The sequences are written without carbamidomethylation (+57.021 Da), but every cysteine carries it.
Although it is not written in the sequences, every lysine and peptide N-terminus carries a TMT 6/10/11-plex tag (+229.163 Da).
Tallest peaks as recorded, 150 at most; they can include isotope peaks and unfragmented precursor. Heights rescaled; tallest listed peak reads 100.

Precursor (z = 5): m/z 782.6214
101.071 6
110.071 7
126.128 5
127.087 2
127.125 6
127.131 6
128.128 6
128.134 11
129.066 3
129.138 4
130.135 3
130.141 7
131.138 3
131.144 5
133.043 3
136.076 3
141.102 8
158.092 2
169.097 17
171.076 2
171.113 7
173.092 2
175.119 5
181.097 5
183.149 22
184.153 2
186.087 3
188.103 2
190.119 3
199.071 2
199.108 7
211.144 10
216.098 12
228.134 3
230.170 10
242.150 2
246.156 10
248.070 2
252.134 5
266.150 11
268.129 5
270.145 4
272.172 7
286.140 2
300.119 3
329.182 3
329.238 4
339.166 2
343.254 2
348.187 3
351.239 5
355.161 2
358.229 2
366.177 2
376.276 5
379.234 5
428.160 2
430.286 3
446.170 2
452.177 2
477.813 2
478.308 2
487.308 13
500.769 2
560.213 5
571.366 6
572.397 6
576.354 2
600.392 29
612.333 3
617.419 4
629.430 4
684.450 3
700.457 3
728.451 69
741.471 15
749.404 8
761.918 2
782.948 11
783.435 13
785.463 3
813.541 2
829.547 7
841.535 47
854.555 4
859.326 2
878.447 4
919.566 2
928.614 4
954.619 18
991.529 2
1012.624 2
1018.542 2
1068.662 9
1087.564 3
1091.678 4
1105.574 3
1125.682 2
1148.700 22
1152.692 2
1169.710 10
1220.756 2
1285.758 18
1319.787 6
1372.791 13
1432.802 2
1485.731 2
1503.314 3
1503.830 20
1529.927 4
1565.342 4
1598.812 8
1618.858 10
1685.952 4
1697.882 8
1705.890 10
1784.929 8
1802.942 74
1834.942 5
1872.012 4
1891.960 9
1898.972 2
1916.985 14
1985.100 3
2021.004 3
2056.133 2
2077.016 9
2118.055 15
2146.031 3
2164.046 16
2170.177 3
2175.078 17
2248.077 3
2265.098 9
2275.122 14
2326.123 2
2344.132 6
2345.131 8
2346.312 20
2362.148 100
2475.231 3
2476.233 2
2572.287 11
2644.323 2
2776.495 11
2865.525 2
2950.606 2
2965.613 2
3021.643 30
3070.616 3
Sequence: VTGIQLLNTPAPLPTSCNPSDMSHGYVTVKPR (very high, 99%)
Formula: C166[13C]8H284N44[15N]2O51S2
Monoisotopic mass: 3908.0694 Da
Explained intensity: 72%
Protein: Bifunctional epoxide hydrolase 2 (EPHX2, P34913)
Location: 216-247
Species: Homo sapiens
Measured neutral mass: 3908.071 Da
Residues the ladder does not order: P10-A11, T28-V29
Peak assignments: 101.071 -> imm Q, 110.071 -> imm H, 126.128 -> tag reporter, 127.125 -> tag reporter, 127.131 -> tag reporter, 128.128 -> tag reporter, 128.134 -> tag reporter, 129.138 -> tag reporter, 130.135 -> tag reporter, 130.141 -> tag reporter, 131.138 -> tag reporter, 131.144 -> tag reporter, 133.043 -> imm C(cam), 136.076 -> imm Y, 141.102 -> internal PA-CO, 158.092 -> y1-NH3, 169.097 -> internal PA, 171.113 -> internal GI, 175.119 -> y1, 181.097 -> internal TP-H2O, 183.149 -> internal PL-CO, 184.153 -> internal PL-CO isotope, 188.103 -> internal NT-CO, 199.108 -> internal TP, 211.144 -> internal PL, 216.098 -> internal NT, 228.134 -> internal LN, 230.170 -> cleaved tag, 242.150 -> internal IQ, 248.070 -> internal SC, 252.134 -> internal TPA-H2O, 266.150 -> internal PAP, 268.129 -> internal PTS-H2O, 270.145 -> internal TPA, 272.172 -> y2, 286.140 -> internal PTS, 300.119 -> internal PSD, 329.182 -> internal LNT, 329.238 -> b1, 379.234 -> internal PAPL, 430.286 -> b2, 446.170 -> internal PTSC, 487.308 -> b3, 560.213 -> internal PTSCN, 572.397 -> a4, 600.392 -> b4, 629.430 -> y3, 700.457 -> a5, 728.451 -> b5, 813.541 -> a6, 829.547 -> y5, 841.535 -> b6, 928.614 -> y6, 954.619 -> b7, 1068.662 -> b8, 1091.678 -> y7, 1148.700 -> y8, 1152.692 -> b9-NH3, 1169.710 -> b9, 1285.758 -> y9, 1319.787 -> b11-H2O, 1372.791 -> y10, 1503.830 -> y11, 1529.927 -> b13-H2O, 1618.858 -> y12, 1705.890 -> y13, 1784.929 -> y14-H2O, 1802.942 -> y14, 1898.972 -> y15-H2O, 1916.985 -> y15, 2077.016 -> y16, 2146.031 -> y17-H2O, 2164.046 -> y17, 2248.077 -> y18-NH3, 2265.098 -> y18, 2344.132 -> y19-H2O, 2345.131 -> y19-H2O isotope, 2362.148 -> y19, 2475.231 -> y20, 2476.233 -> y20 isotope, 2572.287 -> y21

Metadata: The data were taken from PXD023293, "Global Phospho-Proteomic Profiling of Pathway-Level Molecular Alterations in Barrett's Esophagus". Sample origin: Homo sapiens. Proteins were proteolysed with trypsin. Data acquired on Q Exactive HF-X. Note that fragments of known charge are reported as if singly charged.